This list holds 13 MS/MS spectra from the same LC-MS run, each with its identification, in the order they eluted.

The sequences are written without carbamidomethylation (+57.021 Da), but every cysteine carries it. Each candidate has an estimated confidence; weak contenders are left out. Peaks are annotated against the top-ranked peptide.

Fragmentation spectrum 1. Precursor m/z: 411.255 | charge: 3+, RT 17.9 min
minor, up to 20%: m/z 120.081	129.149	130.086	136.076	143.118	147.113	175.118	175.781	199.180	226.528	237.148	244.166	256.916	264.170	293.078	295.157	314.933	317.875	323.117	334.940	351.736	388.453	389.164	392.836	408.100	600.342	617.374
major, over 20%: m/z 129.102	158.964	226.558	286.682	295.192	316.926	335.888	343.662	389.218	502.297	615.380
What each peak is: y1 +K = 147.11; y3 +NQ = 389.22; y4 +I = 502.30; y5 +I = 615.38; b2++ +KK = 129.10; b5 +NFV = 617.37; y1-NH3 = 130.09; b5-NH3 = 600.34; imm F = 120.08
Best hit: KKNFVIINQK - very strong, 99%
Order not fixed by the main ion series: N3-V5, N8-Q9

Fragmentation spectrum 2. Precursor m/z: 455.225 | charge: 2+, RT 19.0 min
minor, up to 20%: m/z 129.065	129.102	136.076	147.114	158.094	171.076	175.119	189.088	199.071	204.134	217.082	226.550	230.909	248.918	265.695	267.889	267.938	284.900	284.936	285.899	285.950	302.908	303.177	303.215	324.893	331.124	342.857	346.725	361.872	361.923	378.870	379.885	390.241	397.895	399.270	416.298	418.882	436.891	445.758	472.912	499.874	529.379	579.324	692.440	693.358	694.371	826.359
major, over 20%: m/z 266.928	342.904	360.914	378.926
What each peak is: y1 +R = 175.12; y3 +AG = 303.18; y5 +YI = 579.32; b2 +TD = 217.08; b3 +N = 331.12; y1-NH3 = 158.09; b2-H2O = 199.07; a2 = 189.09; imm Y = 136.08
Best hit: TDNYIAGR - strong, 90%
Order not fixed by the main ion series: T1-D2, Y4-I5, A6-G7

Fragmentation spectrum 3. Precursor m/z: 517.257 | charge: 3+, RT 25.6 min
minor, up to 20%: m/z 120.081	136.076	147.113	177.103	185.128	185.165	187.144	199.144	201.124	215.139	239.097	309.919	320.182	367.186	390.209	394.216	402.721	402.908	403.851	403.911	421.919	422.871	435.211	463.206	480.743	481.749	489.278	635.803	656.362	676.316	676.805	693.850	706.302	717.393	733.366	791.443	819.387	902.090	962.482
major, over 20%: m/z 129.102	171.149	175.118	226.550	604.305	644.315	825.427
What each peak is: y1 +R = 175.12; y6 = 825.43; y7 +H = 962.48; y7++ = 481.75; y11++ = 676.32; b2 +VV = 199.14; y11-CH4SO++ = 644.32; a2 = 171.15; imm Y = 136.08
Best hit: VVGM[Oxidation]GQHPNYLYR - strong, 90%
Order not fixed by the main ion series: G3-Q6, P8-Y12

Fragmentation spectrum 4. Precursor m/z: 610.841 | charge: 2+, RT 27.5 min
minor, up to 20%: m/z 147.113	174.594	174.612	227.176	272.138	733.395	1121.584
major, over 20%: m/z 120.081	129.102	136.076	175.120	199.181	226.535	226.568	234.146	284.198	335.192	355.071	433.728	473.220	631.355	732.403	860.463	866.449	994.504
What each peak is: y1 +R = 175.12; y7 = 866.45; y7++ = 433.73; y9 +GA = 994.50; b2 +LI = 227.18; b3 +G = 284.20; a2 = 199.18
Best hit: LIGAPNTLEHR - strong, 90%
Order not fixed by the main ion series: P5-H10

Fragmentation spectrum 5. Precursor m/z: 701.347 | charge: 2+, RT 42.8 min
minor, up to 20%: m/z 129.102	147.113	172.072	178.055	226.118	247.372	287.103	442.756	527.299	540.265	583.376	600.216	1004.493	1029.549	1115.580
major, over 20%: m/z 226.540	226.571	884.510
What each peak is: y1 +K = 147.11; y8 = 884.51; y8++ = 442.76; y11 +SGS = 1115.58; b2 +GN = 172.07; b3 +D = 287.10; y1-H2O = 129.10; internal-PALEE = 540.27
Best hit: GNDSGSPALEEVVK - strong, 90%
Protein: Urease (FOMPIDRAFT_1059782, S8FIT3)
Order not fixed by the main ion series: G1-N2, S4-S6, P7-V13

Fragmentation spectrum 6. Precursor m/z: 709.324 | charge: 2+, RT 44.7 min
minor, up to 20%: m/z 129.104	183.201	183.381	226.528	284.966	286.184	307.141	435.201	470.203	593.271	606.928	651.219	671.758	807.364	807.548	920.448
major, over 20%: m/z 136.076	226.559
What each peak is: y3 +CQK = 435.20; y5 +GT = 593.27; y7 +DV = 807.36; y8 +L = 920.45; y1-H2O = 129.10; imm Y = 136.08
Best hit: GGGYYLDVGTCQK - strong, 90%
Order not fixed by the main ion series: G1-Y5, D7-V8, G9-T10, C11-K13

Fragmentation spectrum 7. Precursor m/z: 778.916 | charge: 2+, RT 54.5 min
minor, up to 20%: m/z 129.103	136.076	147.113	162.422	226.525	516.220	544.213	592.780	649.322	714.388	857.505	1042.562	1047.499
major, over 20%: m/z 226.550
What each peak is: y1 +K = 147.11; b5 = 544.21; b9 = 1047.50; b10++ +H = 592.78; b11++ +L = 649.32; y1-H2O = 129.10; a5 = 516.22; imm Y = 136.08
Best hit: DGSFHYVQIHLIK - strong, 90%
Protein: Catalase (FOMPIDRAFT_1147363, S8E811)
Order not fixed by the main ion series: D1-H5, Y6-I9

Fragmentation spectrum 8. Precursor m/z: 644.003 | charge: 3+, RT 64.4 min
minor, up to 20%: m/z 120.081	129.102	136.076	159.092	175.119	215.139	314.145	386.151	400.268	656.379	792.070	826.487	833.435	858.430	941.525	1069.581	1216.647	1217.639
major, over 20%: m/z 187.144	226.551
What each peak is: y1 +R = 175.12; y3 +PK = 400.27; y6 +AAN = 656.38; y8 +AV = 826.49; y9 +D = 941.53; y10 +Q = 1069.58; y11 +F = 1216.65; y16++ = 858.43; b2 +TI = 215.14; a2 = 187.14; internal-AGAN = 314.15; imm F = 120.08; imm W = 159.09
Best hit: TIAGANWFQDAVAANPKR - strong, 90%
Protein: Mnn4-regulates the mannosylphosphorylation (FOMPIDRAFT_131244, S8DLD5)
Order not fixed by the main ion series: T1-I2, A3-W7, A11-V12, A13-N15, P16-K17

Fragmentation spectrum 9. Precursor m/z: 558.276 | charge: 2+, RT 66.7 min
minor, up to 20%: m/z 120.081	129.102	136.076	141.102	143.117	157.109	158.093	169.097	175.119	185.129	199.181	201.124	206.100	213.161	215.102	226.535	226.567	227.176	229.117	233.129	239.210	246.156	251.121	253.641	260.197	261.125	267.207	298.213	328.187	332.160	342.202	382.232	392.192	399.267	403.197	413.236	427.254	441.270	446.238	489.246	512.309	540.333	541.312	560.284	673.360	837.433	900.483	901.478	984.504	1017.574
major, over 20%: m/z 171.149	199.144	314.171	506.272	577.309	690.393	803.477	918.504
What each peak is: y2 +LK = 260.20; y7 = 837.43; y8 +F = 984.50; y1-H2O = 129.10; a2 = 251.12; imm F = 120.08
Best hit: MFATEFELK - strong, 90%
Protein: NAD-binding protein (FOMPIDRAFT_1026145, S8F6J1)
Order not fixed by the main ion series: A3-E7, L8-K9

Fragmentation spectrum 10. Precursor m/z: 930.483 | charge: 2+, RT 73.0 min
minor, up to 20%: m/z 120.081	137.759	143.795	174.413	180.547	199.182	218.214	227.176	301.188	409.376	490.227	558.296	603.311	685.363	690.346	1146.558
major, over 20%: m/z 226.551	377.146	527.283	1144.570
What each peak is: y3 +PGK = 301.19; y5 +PE = 527.28; y6 +Y = 690.35; y11 = 1144.57; b2 +IL = 227.18; b5 +FND = 603.31; a2 = 199.18; internal-FND = 377.15; internal-LFND = 490.23; imm F = 120.08
Best hit: ILFNDIPAANTYPEPGK - strong, 90%
Protein: Enoyl reductase (ER) domain-containing protein (FOMPIDRAFT_1134389, S8DLP2)
Order not fixed by the main ion series: F3-D5, P7-T11, P13-E14, P15-K17

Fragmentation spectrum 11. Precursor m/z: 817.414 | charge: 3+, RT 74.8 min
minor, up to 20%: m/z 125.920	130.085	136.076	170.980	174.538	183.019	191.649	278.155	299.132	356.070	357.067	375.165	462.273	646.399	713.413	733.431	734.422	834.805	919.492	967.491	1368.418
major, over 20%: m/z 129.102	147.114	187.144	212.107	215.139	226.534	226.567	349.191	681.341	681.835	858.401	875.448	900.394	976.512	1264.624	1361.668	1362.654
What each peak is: y1 +K = 147.11; y2 +M = 278.16; y3 +A = 349.19; y4 +I = 462.27; y6 +AL = 646.40; y7 +S = 733.43; y9 +GE = 919.49; y10 +G = 976.51; y14 = 1264.62; y15 +P = 1361.67; y15++ = 681.34; b2 +TL = 215.14; y1-H2O = 129.10; y1-NH3 = 130.09; b8-NH3 = 858.40; a2 = 187.14; internal-NPY = 375.17; imm Y = 136.08
Best hit: TLNPYNTALTPGGSSGGESALIAMK - strong, 90%
Protein: amidase (FOMPIDRAFT_130741, S8EQX9)
Order not fixed by the main ion series: T1-L2, N3-T10, G12-S15, G17-E18, A20-L21

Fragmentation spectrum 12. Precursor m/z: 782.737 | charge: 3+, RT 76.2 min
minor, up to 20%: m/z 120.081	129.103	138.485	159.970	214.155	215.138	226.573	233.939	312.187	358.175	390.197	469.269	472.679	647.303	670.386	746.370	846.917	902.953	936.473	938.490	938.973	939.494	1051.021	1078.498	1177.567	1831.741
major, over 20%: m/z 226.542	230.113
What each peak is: y3 +NEK = 390.20; y5 +EQ = 647.30; y6 +V = 746.37; y9 +NSM = 1078.50; y10 +V = 1177.57; y16++ = 902.95; y17++ +A = 938.49; b2 +TQ = 230.11; b3 +Q = 358.18; y1-H2O = 129.10
Best hit: TQQLALSLADKVNSMVEQNEK - strong, 90%
Protein: Eukaryotic translation initiation factor 3 subunit C (NIP1, S8FND6)
Order not fixed by the main ion series: T1-Q2, L6-K11, N13-M15, E17-Q18, N19-K21

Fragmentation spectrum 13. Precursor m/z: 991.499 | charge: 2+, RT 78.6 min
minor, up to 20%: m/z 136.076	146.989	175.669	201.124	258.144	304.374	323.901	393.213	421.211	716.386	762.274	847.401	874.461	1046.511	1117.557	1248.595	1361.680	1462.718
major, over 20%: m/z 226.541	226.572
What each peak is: y7 = 716.39; y9 +GT = 874.46; y11 +GD = 1046.51; y12 +A = 1117.56; y13 +M = 1248.60; y14 +L = 1361.68; y15 +T = 1462.72; b2 +SL = 201.12; b3 +G = 258.14; b4 +Y = 421.21; a4 = 393.21; imm Y = 136.08
Best hit: SLGYVTLMAGDGTNDVGALK - very strong, 99%
Protein: Endoplasmic reticulum Ca-transporting P-type ATPase (FOMPIDRAFT_162650, S8E5Z6)
Order not fixed by the main ion series: S1-L2, G10-D11, G12-T13, N14-K20

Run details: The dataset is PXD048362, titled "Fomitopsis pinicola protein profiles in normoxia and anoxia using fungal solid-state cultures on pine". The sample derives from Fomitopsis pinicola. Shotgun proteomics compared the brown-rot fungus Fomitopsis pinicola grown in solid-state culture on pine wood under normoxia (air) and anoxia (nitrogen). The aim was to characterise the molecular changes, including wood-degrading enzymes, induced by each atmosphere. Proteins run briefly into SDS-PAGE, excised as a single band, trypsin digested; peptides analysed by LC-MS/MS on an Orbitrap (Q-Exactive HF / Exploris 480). Proteins were digested with trypsin. Instrument: Orbitrap Exploris 480.